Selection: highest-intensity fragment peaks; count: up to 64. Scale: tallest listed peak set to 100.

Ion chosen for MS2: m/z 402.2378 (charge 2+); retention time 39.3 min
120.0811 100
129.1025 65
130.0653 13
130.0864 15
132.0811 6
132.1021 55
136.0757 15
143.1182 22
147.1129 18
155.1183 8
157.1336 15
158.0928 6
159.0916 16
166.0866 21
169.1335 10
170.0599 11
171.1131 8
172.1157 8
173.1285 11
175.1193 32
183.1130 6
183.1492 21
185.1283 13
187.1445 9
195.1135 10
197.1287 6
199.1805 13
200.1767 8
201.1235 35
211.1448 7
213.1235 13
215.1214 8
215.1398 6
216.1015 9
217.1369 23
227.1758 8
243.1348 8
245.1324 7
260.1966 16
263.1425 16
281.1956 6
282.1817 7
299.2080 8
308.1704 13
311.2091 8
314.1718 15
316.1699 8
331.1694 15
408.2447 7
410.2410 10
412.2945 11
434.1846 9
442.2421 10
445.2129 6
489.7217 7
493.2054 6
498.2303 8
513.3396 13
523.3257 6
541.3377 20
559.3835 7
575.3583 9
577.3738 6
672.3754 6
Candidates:
* KVALEML - 0.95
Mods: none
Chemical formula: C36H66N8O10S
Error: -1.5 ppm
Intensity explained: 19%
Backbone bonds with an ion: 4 of 6
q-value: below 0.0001
Protein match: Enoyl-CoA hydratase domain-containing protein 3, mitochondrial (Echdc3, Q9D7J9)
Location: 197-203
Taxon: Mus musculus
Peaks accounted for:
y1: 132.1021
y2: 263.1425
b3: 299.2080
b4: 412.2945
b5: 541.3377
b6: 672.3754
y2-H2O: 245.1324
b2-NH3: 211.1448
b3-H2O: 281.1956
b3-NH3: 282.1817
b5-H2O: 523.3257
a2: 200.1767
a5: 513.3396

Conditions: The sample was taken from Mus musculus. Recorded for this sample: material: kidney mitochondrial membranes; genotype: Ndufs4 knockout (-/-); health: Leigh syndrome model; time: age 4-5 weeks. Digest: trypsin. Instrument: Q Exactive HF; fragmentation: HCD.